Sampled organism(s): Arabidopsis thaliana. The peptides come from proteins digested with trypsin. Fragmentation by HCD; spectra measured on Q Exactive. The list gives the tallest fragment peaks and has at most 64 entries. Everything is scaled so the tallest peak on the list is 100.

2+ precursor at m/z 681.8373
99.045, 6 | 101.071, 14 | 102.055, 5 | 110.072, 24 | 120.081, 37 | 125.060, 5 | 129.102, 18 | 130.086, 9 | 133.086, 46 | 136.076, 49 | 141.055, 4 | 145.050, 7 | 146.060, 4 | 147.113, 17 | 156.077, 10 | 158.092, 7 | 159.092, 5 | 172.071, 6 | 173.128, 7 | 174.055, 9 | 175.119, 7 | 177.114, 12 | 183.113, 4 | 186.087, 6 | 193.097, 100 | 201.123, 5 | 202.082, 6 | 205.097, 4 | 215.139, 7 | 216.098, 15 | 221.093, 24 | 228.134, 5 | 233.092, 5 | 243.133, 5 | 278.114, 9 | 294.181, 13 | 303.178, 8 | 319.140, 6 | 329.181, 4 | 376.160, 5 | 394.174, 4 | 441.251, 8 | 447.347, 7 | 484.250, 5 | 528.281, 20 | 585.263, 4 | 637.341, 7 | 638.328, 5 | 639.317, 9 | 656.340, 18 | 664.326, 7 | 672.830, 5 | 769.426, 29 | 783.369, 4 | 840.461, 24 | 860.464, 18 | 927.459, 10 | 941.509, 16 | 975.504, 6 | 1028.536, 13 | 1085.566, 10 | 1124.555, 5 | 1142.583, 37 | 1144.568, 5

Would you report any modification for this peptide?
Negative.

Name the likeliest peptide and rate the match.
{"GYGGSTAIQSFFK": "99%"}

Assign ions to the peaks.
101.071 [Q immonium], 120.081 [F immonium], 129.102 [y1-H2O], 130.086 [y1-NH3], 136.076 [Y immonium], 147.113 [y1], 193.097 [a2], 202.082 [GGS internal], 216.098 [QS internal], 221.093 [b2], 278.114 [b3], 294.181 [y2], 329.181 [IQS internal], 441.251 [y3], 528.281 [y4], 638.328 [y5-H2O], 639.317 [y5-NH3], 656.340 [y5], 672.830 [prec-H2O++], 769.426 [y6], 840.461 [y7], 941.509 [y8], 1028.536 [y9], 1085.566 [y10], 1142.583 [y11]